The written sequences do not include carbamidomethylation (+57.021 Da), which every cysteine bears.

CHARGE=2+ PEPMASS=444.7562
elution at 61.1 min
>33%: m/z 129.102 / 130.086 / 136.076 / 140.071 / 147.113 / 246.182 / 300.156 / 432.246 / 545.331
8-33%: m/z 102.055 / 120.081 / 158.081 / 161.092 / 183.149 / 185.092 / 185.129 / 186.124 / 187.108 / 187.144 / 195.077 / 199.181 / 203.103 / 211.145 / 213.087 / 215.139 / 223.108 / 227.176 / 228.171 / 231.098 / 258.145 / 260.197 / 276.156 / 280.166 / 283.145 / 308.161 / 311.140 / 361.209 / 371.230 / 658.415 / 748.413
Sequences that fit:
- ETILADVK 0.99
Chemical formula: C39H69N9O14
Precursor error: +1.6 ppm
Matched intensity: 67%
Cleavages seen: 6 of 7
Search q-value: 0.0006
Protein match: peptidylprolyl isomerase (HMPREF0397_1431, D5RDZ6)
Species: Fusobacterium nucleatum
Observed mass: 887.498 Da
Stretches of unproven order: E1-T2
Fragment assignments: 246.18 [y2], 147.11 [y1], 129.10 [y1-H2O], 300.16 [int LAD], 545.33 [y5], 432.25 [y4], 130.09 [y1-NH3], 361.21 [y3], 213.09 [b2-H2O], 199.18 [int IL-CO], 371.23 [y7-H2O 2+], 187.14 [int TI-CO], 185.13 [int LA], 227.18 [int IL], 203.10 [a2], 102.06 [a1], 215.14 [int TI], 228.17 [y2-H2O], 658.42 [y6], 231.10 [b2]

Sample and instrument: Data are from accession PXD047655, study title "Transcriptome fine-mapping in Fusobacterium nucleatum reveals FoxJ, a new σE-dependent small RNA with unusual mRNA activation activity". organism=Fusobacterium nucleatum subsp. nucleatum ATCC 23726. Experimental condition: strain: ATCC 23726; material: cells; genome: NZ_CP028109.1. Protease for the digest: trypsin. Instrument used: Orbitrap Fusion. Fragmentation used: HCD.